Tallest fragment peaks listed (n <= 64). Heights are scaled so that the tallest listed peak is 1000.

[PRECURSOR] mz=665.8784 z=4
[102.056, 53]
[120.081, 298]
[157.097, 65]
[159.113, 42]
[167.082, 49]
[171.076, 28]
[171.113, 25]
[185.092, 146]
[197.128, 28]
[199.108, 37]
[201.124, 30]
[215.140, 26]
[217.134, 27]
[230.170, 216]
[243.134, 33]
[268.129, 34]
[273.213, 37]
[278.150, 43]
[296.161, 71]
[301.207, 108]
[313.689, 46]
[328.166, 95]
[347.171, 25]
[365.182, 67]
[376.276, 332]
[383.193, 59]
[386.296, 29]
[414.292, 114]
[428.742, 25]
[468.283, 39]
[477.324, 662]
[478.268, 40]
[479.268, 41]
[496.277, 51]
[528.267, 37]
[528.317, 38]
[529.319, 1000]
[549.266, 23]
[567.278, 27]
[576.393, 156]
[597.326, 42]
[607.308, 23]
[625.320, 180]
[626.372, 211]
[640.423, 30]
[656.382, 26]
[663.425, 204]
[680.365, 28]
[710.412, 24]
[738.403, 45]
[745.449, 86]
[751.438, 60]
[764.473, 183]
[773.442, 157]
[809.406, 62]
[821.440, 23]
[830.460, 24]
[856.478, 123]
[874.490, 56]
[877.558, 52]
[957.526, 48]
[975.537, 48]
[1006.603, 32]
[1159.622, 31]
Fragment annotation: 102.056 [E immonium], 120.081 [F immonium], 157.097 [internal PS-CO], 167.082 [internal PS-H2O], 171.113 [internal TP-CO], 185.092 [internal PS], 197.128 [internal IT-H2O], 199.108 [internal TP], 201.124 [internal SL], 215.140 [internal IT], 230.170 [tag ion], 243.134 [internal LE], 273.213 [a1], 278.150 [internal PPT-H2O], 296.161 [internal PPT], 301.207 [b1], 376.276 [y1], 383.193 [internal TPSP], 386.296 [a2], 414.292 [b2], 477.324 [y2], 496.277 [internal PPTSL], 528.267 [internal PTSLE], 529.319 [b3], 567.278 [internal PSPPTS], 576.393 [y3], 625.320 [internal PPTSLE], 626.372 [b4], 663.425 [y4], 745.449 [a5], 751.438 [y12++], 764.473 [y5], 773.442 [b5], 856.478 [b6-H2O], 874.490 [b6], 877.558 [y6], 957.526 [b7-H2O], 975.537 [b7], 1006.603 [y7], 1159.622 [b9]
Candidate sequences:
1. (tmt)-ALDPFTTPSPPTSLEITSVTK(tmt) (99%)
PTMs: a TMT 6/10/11-plex tag on the N-terminus and a TMT 6/10/11-plex tag on K21
Monoisotopic mass: 2659.4726 Da
Precursor mass error: +4.5 ppm
From protein: Titin (Ttn, A2ASS6)
Organism: Mus musculus
Measured neutral mass: 2659.484 Da

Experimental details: The sample was prepared from Mus musculus. Proteins were digested with trypsin. Spectra were acquired on Q Exactive HF.